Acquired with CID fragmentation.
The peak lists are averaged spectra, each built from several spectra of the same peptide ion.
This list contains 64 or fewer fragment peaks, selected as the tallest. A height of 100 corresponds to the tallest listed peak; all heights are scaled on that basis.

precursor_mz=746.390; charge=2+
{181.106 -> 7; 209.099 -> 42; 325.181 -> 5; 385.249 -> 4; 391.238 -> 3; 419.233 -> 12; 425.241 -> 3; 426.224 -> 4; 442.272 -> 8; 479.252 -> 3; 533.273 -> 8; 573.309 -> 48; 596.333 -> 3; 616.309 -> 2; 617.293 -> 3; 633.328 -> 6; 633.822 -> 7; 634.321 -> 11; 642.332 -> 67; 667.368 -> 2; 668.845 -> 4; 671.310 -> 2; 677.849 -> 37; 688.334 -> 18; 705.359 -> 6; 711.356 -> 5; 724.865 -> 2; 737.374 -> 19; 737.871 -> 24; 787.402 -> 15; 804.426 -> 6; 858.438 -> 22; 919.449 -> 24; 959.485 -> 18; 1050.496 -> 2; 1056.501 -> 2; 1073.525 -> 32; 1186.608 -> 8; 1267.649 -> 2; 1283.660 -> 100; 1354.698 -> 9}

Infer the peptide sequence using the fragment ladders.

Charge 2+ and m/z 746.390 put the neutral mass of the precursor at 1490.765 Da.

y fragments, read from the C-terminus, starting with one water and one proton (19.018):
y(n) 385.249: +366.231 = a gap, not read here
y(n) 442.272: +57.023 = G
y(n) 573.309: +131.037 = M
y(n) 688.334: +115.025 = D
y(n) 787.402: +99.068 = V
y(n) 858.438: +71.036 = A
y(n) 959.485: +101.047 = T
y(n) 1073.525: +114.040 = N
y(n) 1186.608: +113.083 = L/I
y(n) 1283.660: +97.052 = P
y(n) 1354.698: +71.038 = A
Remainder from the last y ion to MH+: 137.07 = H

Stepping through the b ions from the N-terminus, beginning from a proton (1.007):
b2 209.099: +208.092 = a gap that could be A + H
b4 419.233: +210.134 = a gap that could be L/I + P
b5 533.273: +114.040 = N
b6 634.321: +101.048 = T
b7 705.359: +71.038 = A
b8 804.426: +99.067 = V
b9 919.449: +115.023 = D
b10 1050.496: +131.047 = M

What the steps support is HAPLNTAVDMG<366.231>; they leave the rest open. Any L could be I.

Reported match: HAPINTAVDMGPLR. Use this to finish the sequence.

366.231 Da is PLR, whose residues add up to 366.238.
Calculated mass 1490.766 Da; observed 1490.765 Da.

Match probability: 99%
Peak identities: a2 181.106, b2 209.099, int(PIN) 325.181, y3 385.249, a4 391.238, b4 419.233, y4-NH3 425.241, int(PINT) 426.224, y4 442.272, b5 533.273, y5 573.309, int(PINTAV) 596.333, b6-H2O 616.309, b6-NH3 617.293, y12-H2O^2 633.328, y12-NH3^2 633.822, b6 634.321, y12^2 642.332, y13-H2O^2 668.845, y6-NH3 671.310, y13^2 677.849, y6 688.334, b7 705.359, parent-H2O^2 737.374, parent-NH3^2 737.871, y7 787.402, b8 804.426, y8 858.438, b9 919.449, y9 959.485, b10 1050.496, y10-NH3 1056.501, y10 1073.525, y11 1186.608, y12 1283.660, y13 1354.698